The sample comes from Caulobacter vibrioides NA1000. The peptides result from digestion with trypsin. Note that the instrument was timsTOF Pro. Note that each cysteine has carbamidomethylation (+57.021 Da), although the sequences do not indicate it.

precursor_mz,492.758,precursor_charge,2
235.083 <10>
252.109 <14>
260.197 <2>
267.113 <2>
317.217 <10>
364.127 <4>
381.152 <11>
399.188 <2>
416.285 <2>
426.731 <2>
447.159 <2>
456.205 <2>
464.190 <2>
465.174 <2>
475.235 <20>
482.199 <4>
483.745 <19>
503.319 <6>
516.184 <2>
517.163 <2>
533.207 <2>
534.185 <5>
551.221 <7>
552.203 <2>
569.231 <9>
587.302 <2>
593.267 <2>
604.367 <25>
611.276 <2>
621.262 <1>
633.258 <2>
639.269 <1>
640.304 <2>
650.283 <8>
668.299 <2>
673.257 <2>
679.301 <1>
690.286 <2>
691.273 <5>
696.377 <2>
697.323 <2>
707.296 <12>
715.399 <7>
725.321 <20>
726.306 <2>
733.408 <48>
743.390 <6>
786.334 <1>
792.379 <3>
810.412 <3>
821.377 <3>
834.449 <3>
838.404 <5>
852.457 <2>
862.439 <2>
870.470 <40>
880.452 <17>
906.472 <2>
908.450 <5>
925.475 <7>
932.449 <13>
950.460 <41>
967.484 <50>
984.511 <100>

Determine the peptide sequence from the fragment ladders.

The neutral mass of the precursor (m/z 492.758, 2+) is 983.501 Da.

y series | from C-terminus | start H2O + H+ (19.018):
y2 260.197: +241.179 = a gap that could be K + L/I
y3 317.217: +57.020 = G
y4 416.285: +99.068 = V
y5 503.319: +87.034 = S
y6 604.367: +101.048 = T
y7 733.408: +129.041 = E
y8 870.470: +137.062 = H
Subtracting the last y ion from MH+: 114.04 = N

b series (read from the N-terminus; start 1.007, a proton):
b2 252.109: +251.102 = a gap that could be H + N
b3 381.152: +129.043 = E
b4 482.199: +101.047 = T
b5 569.231: +87.032 = S
b6 668.299: +99.068 = V
b7 725.321: +57.022 = G
b8 838.404: +113.083 = L/I
How far from the last b ion to MH+ minus water? 128.09 = K

Record: peptide NHETSVGLK, matched; mass 983.504 Da, calculated. The ladders do not distinguish L from I.

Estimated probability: 0.99
Assignments:
  235.083 b2-NH3
  252.109 b2
  260.197 y2
  317.217 y3
  364.127 b3-NH3
  381.152 b3
  416.285 y4
  426.731 y8-H2O 2+
  464.190 b4-H2O
  465.174 b4-NH3
  482.199 b4
  503.319 y5
  551.221 b5-H2O
  552.203 b5-NH3
  569.231 b5
  604.367 y6
  640.304 a6
  650.283 b6-H2O
  668.299 b6
  697.323 a7
  715.399 y7-H2O
  725.321 b7
  733.408 y7
  810.412 a8
  821.377 b8-NH3
  838.404 b8
  852.457 y8-H2O
  870.470 y8
  984.511 parent